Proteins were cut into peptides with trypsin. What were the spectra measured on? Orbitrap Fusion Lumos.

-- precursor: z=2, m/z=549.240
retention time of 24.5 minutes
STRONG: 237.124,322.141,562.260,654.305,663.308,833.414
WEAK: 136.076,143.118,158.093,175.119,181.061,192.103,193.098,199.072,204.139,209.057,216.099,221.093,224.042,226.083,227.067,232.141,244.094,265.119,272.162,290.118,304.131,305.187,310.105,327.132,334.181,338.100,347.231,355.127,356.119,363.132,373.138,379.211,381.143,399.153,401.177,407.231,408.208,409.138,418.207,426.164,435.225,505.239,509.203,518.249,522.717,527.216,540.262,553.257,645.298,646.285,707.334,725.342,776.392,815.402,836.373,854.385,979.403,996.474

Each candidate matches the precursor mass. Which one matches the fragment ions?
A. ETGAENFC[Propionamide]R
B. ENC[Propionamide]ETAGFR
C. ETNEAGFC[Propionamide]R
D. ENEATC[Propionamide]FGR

Answer: D
A count of matched b and y ions gives 1 for A, 4 for B, 2 for C and 9 for D.

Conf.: 0.99
Labelled peaks: 158.093: y1-NH3, 175.119: y1, 216.099: a2, 226.083: b2-H2O, 227.067: b2-NH3, 232.141: y2, 244.094: b2, 355.127: b3-H2O, 373.138: b3, 379.211: y3, 426.164: b4-H2O, 527.216: b5-H2O, 553.257: y4, 654.305: y5, 707.334: y6-H2O, 725.342: y6, 836.373: y7-H2O, 854.385: y7